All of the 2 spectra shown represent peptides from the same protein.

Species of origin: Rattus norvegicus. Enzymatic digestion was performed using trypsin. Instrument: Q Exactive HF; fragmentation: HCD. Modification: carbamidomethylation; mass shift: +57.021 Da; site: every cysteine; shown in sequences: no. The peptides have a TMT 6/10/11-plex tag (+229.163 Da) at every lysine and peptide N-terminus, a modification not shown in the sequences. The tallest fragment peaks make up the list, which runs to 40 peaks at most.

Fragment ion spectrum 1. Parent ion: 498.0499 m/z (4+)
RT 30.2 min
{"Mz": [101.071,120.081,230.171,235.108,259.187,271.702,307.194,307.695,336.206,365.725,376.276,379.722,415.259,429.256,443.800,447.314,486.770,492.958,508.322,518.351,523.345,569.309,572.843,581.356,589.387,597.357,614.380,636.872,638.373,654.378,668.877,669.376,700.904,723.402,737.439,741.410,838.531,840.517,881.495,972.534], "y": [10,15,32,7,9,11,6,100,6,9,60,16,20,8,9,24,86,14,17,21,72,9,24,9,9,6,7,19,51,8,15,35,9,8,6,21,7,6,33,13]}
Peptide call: KLWEEQQAAAK
Assignment confidence: confident, 99%
Assignments: 101.071 (imm(Q)), 230.171 (tag ion), 376.276 (y1), 443.800 (b3^2+), 447.314 (y2), 508.322 (b4^2+), 518.351 (y3), 572.843 (b5^2+), 589.387 (y4), 636.872 (b6^2+), 700.904 (b7^2+)

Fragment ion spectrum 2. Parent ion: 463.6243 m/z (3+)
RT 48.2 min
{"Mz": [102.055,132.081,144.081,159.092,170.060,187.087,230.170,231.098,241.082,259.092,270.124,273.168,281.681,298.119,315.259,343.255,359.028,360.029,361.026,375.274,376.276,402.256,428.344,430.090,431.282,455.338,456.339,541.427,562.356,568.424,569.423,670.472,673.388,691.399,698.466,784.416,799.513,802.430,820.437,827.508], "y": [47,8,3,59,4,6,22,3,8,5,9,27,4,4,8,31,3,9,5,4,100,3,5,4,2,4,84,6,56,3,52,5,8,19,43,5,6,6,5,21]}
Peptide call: ILIEEWK
Assignment confidence: confident, 99%
Assignments: 102.055 (imm(E)), 159.092 (imm(W)), 230.170 (tag ion), 231.098 (int. EE-CO), 241.082 (int. EE-H2O), 259.092 (int. EE), 273.168 (y2-NH3^2+), 281.681 (y2^2+), 315.259 (a1), 343.255 (b1), 376.276 (y1), 428.344 (a2), 456.339 (b2), 541.427 (a3), 562.356 (y2), 569.423 (b3), 670.472 (a4), 673.388 (y3-H2O), 691.399 (y3), 698.466 (b4), 799.513 (a5), 802.430 (y4-H2O), 820.437 (y4), 827.508 (b5)

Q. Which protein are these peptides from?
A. Glucosidase 2 subunit beta (Prkcsh, F7EM53).

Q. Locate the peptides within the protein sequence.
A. ILIEEWK (142-148), KLWEEQQAAAK (195-205).

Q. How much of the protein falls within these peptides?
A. The coverage comes to 18 of 525 residues, or 3%.